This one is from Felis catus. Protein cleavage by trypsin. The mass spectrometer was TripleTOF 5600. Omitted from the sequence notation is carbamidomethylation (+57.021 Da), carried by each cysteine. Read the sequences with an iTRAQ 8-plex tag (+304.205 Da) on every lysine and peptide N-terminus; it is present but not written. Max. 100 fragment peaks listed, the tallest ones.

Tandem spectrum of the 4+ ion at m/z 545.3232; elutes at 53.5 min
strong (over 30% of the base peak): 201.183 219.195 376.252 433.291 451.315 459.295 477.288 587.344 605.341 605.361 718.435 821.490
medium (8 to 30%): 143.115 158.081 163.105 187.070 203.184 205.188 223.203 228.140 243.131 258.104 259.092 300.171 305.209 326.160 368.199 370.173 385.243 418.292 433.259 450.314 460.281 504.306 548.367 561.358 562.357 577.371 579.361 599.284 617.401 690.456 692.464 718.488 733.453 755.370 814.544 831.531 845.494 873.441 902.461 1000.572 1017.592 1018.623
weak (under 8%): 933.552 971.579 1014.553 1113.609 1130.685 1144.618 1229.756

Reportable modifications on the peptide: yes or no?
No, none to report.

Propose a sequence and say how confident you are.
ATQLLEGLVQELQK
ID confidence: 99%

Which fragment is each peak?
mz,ion
451.315,y1
692.464,y3
821.490,y4
376.252,b1
477.288,b2
605.361,b3
718.435,b4
831.531,b5
1017.592,b7
1130.685,b8
1229.756,b9
562.357,y2-17
459.295,b2-18
587.344,b3-18
1000.572,b7-17
577.371,a3

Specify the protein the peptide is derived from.
Signal transducer and activator of transcription (STAT5A, A0ABI7Z4B9), residues 57 to 70; it is shared, with other genes numbering 1.

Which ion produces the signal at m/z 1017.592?
The peak at m/z 1017.592 comes from b7, that is, the first 7 residues (ATQLLEG), charge 1+.

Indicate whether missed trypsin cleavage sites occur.
Missed cleavages: none.